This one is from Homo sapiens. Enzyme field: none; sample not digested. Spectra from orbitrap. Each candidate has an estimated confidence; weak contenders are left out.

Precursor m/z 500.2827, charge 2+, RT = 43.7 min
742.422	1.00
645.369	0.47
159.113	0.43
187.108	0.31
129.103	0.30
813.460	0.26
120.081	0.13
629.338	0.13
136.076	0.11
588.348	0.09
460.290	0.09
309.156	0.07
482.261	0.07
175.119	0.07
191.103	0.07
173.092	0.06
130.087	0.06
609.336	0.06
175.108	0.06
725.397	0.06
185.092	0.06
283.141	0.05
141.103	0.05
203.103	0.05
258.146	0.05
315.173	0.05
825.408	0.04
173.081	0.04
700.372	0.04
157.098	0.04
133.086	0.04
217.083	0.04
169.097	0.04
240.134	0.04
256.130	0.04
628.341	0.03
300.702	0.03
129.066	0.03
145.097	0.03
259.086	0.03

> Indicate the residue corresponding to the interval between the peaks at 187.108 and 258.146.
The distance between the peaks is 71.038, which fits the residue mass of alanine (A), 71.037.

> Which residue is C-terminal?
The residue is leucine or isoleucine (L/I).

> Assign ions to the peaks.
460.290 → y4
588.348 → y5 +Q
645.369 → y6 +G
742.422 → y7 +P
813.460 → y8 +A
187.108 → b2 +SV
258.146 → b3 +A
628.341 → y6-NH3
725.397 → y7-NH3
169.097 → b2-H2O
240.134 → b3-H2O
159.113 → a2
145.097 → int(TA-CO)
173.092 → int(TA)
283.141 → int(PGQ)

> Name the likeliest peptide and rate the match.
SVAPGQTARI
Match confidence: confident

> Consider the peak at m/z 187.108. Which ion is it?
The peak at m/z 187.108 belongs to b2, i.e. the first 2 residues (SV), charge 1+.